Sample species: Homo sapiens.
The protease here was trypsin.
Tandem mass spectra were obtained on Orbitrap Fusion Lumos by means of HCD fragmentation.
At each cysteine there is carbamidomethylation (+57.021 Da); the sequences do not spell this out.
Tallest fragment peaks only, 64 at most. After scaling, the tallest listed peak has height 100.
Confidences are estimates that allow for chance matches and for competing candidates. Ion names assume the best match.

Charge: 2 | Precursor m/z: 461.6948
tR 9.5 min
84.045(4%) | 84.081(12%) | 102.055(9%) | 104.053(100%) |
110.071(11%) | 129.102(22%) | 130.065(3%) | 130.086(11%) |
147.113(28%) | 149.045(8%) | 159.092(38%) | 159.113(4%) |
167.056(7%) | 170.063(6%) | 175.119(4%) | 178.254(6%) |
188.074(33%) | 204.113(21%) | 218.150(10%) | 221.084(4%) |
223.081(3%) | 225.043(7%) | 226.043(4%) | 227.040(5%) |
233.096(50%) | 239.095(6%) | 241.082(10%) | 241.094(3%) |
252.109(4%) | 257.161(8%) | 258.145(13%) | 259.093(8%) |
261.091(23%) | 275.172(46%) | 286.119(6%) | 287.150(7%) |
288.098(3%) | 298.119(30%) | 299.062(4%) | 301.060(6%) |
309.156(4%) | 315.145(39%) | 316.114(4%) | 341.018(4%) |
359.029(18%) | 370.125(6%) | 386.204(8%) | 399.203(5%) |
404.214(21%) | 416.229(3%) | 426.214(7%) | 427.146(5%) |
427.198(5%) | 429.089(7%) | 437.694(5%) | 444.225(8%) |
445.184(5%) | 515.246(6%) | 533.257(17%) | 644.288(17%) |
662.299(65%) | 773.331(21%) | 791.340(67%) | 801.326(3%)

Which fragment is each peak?
147.11,y1
218.15,y2
275.17,y3
404.21,y4
533.26,y5
662.30,y6
791.34,y7
261.09,b2
129.10,y1-18
130.09,y1-17
257.16,y3-18
258.15,y3-17
386.20,y4-18
515.25,y5-18
644.29,y6-18
773.33,y7-18
233.10,a2
241.08,internal-EE-18
259.09,internal-EE
316.11,internal-EEG
84.05,imm E-18
84.08,imm K-17
102.06,imm E
104.05,imm M

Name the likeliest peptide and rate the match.
#1 MEEEEGAK - 0.99

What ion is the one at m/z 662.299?
m/z 662.299 is labelled y6, which refers to the last 6 residues (EEEGAK), charge 1+.